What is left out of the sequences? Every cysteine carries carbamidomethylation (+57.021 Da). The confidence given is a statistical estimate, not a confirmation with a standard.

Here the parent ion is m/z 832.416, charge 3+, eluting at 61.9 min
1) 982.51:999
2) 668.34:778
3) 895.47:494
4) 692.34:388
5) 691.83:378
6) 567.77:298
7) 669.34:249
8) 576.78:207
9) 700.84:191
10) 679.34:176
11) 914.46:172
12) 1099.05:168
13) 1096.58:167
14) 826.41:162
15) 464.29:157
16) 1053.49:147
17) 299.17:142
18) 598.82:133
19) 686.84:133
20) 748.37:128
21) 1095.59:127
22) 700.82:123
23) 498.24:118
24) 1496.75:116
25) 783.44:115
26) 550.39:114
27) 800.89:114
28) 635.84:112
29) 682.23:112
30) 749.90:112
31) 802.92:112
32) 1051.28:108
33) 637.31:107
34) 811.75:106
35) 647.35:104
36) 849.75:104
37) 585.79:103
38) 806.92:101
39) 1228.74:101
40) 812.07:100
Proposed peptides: unassigned

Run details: Sample species: Homo sapiens. Sample conditions: strain: FreeStyle 293-F; material: cells; treatment: GIP (1-42); dose: 1 µM; time: 10 min. Enzymatic digestion was performed using trypsin.